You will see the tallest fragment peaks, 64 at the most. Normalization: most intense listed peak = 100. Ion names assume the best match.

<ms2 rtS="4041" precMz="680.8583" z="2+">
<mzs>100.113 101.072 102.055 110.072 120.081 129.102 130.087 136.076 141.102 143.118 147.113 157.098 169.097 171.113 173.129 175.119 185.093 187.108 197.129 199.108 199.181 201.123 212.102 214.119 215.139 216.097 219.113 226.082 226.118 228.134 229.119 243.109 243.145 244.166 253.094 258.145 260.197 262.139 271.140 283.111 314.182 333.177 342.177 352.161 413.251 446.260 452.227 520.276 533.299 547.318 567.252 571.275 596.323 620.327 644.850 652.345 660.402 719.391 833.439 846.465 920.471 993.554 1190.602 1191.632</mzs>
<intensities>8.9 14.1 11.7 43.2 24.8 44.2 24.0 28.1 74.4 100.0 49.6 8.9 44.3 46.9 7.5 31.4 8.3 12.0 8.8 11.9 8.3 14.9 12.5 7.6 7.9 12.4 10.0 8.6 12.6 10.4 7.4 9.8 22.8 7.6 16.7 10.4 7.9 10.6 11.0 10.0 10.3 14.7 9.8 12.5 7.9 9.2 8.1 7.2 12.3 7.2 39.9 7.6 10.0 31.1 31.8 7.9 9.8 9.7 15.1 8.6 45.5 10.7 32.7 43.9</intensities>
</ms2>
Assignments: y1 (147.113), y2 (262.139), y3 (333.177), y4 (446.260), y5 (533.299), y6 (620.327), y7 (719.391), y8 (833.439), y9 (920.471), y13 (1190.602), b2 (171.113), b3 (228.134), b5 (342.177), y1-H2O (129.102), y1-NH3 (130.087), y9-NH3++ (452.227), a2 (143.118), a5 (314.182), internal VGG (214.119), internal VGGG (271.140)
Shortlist:
1. AVGGGVSNVSSLADK - very high
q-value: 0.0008; Organism: Caenorhabditis elegans; Cleavage: one end was not made by the enzyme; Order taken from the database: A1-V2

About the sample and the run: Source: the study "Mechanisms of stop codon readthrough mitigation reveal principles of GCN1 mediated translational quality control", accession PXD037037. The study covers Caenorhabditis elegans and Homo sapiens. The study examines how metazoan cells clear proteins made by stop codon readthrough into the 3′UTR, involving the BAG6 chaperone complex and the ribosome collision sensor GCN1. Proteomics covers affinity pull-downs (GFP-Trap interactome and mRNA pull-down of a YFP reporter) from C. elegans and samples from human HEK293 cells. The proteins had been digested by trypsin. The peptide ions were fragmented by HCD; the mass spectrometer was Q Exactive HF.